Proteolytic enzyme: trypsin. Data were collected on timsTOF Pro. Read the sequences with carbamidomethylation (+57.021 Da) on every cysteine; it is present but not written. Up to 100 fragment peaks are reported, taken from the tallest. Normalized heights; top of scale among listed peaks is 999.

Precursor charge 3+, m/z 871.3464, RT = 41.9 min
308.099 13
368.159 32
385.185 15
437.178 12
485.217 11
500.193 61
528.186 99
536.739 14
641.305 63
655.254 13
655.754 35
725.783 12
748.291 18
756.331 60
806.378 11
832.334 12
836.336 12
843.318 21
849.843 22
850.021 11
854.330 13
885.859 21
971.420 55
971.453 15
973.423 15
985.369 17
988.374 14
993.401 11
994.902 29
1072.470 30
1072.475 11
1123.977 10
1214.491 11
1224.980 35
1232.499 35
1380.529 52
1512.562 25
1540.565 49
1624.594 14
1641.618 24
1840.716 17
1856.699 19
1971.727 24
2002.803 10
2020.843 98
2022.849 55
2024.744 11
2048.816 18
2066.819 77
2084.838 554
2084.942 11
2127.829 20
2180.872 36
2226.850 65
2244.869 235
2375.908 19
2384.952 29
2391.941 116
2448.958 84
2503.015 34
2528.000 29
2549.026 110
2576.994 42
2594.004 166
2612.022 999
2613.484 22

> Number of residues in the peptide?
22 residues long.

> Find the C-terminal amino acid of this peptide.
R (arginine).

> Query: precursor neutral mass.
Neutral mass: 2611.017 Da; formula: (m/z − 1.00728) × 3.

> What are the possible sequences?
{"YGFCPM[+15.9949]AAHEEACTTNDGVM[+15.9949]YR": "99%"}

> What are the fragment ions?
y3 +M[+15.9949]YR 485.217; y5 +GV 641.305; y6 +D 756.331; y8 +TN 971.420; y9 +T 1072.475; y9^2+ 536.739; y10 +C 1232.499; y14^2+ 849.843; y18 2084.838; y19 +C 2244.869; y20 +F 2391.941; y21 +G 2448.958; y21^2+ 1224.980; b3 +YGF 368.159; b4 +C 528.186; b7 +PM[+15.9949]A 843.318; b11^2+ 655.254; b12 +A 1380.529; b13 +C 1540.565; b14 +T 1641.618; b16 +TN 1856.699; b17 +D 1971.727; b19 +GV 2127.829; y7-64 806.378; y10-18 1214.491; y18-64 2020.843; y18-18 2066.819; y19-64 2180.872; y19-18 2226.850; y21-64 2384.952; a4 500.193; a13 1512.562; precursor 2612.022

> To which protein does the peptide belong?
Fibronectin (LOC110528732, A0A8K9XWQ9, Oncorhynchus mykiss), residues 467 to 488 (shared; other genes: 4).